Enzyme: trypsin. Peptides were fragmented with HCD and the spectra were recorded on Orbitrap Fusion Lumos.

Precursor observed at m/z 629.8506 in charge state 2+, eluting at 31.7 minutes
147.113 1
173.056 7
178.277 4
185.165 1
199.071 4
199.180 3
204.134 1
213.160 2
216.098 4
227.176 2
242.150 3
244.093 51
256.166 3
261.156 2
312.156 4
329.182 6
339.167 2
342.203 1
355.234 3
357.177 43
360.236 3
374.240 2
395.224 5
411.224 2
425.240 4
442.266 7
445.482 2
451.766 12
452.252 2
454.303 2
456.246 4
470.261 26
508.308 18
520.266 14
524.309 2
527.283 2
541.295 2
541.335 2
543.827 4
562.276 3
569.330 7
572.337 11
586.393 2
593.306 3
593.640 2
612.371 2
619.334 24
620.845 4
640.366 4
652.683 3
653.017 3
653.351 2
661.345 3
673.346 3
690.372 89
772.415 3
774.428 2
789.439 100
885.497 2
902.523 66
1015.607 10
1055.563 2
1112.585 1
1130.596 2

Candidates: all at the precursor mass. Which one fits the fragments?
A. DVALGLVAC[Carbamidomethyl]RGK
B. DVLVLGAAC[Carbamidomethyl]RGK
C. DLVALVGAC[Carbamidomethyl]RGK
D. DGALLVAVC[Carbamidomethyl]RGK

D. Compare the matched b and y ions: 10 for A, 7 for B, 7 for C and 22 for D.

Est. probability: 0.99
Fragment assignments:
y1	147.113
b2	173.056
int. LV-CO	185.165
int. LL-CO	199.180
y2	204.134
int. LV	213.160
a3	216.098
int. LL	227.176
int. GAL	242.150
b3	244.093
a4	329.182
b4-H2O	339.167
int. GALL	355.234
b4	357.177
y3	360.236
y7 2+	395.224
a5	442.266
y8 2+	451.766
b5-H2O	452.252
b5	470.261
y9 2+	508.308
y4	520.266
a6	541.335
y10 2+	543.827
b6	569.330
y11 2+	572.337
a7	612.371
y5	619.334
parent-H2O 2+	620.845
b7	640.366
y6-NH3	673.346
y6	690.372
y7-NH3	772.415
y7	789.439
y8-NH3	885.497
y8	902.523
y9	1015.607
b10	1055.563
b11	1112.585